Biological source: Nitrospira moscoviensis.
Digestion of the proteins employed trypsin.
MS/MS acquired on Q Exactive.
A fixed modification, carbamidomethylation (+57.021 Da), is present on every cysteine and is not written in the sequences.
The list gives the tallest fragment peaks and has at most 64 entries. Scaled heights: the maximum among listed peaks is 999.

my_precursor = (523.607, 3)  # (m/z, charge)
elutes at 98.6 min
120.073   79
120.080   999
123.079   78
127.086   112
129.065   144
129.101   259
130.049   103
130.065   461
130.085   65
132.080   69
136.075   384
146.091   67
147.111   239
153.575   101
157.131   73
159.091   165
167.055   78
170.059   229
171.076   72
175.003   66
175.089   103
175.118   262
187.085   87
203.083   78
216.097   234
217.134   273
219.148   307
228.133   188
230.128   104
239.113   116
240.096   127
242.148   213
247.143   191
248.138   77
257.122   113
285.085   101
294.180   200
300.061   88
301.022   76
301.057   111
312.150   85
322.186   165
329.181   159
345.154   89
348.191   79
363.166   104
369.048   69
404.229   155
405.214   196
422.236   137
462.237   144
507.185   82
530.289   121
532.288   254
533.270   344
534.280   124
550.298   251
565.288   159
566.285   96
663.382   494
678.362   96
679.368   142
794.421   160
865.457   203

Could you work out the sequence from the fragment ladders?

The 3+ precursor ion, m/z 523.607, has neutral mass 1567.799 Da.

y series, read from the C-terminus, starting from water plus a proton (19.018):
y1 147.111: +128.093 = K
y2 294.180: +147.069 = F
y3 422.236: +128.056 = Q
y4 550.298: +128.062 = Q
y5 663.382: +113.084 = L/I
y6 794.421: +131.039 = M
y7 865.457: +71.036 = A
MH+ exceeds the last y ion by 703.35, corresponding to a gap of unknown composition

b ladder, starting at 1.007 for a proton, read from the N-terminus:
b2 247.143: +246.136 = a gap consistent with F + V
b3 348.191: +101.048 = T
b4 462.237: +114.046 = N

Between the cleavages of b 462.237 and y 865.457, by the precursor mass: 242.12 = a gap consistent with E + L/I, or K + N, or N + Q

Sequence with mass gaps: [246.136 Da]TN[242.12 Da]AMLQQFK. L = Leu or Ile.

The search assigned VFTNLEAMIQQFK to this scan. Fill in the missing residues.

246.136 Da is VF, whose residues add up to 246.137.
242.12 Da is LE, whose residues add up to 242.127.
The whole peptide comes to 1567.807 Da, against 1567.799 measured.

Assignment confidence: 99%
Fragment assignments:
imm. F	120.080
y1-H2O	129.101
y1-NH3	130.085
y1	147.111
a2	219.148
b2	247.143
y2	294.180
int(TNL)	329.181
int(FTN-H2O)	345.154
b3	348.191
int(FTN)	363.166
y3-H2O	404.229
y3-NH3	405.214
y3	422.236
b4	462.237
y4-H2O	532.288
y4-NH3	533.270
y4	550.298
y5	663.382
y6	794.421
y7	865.457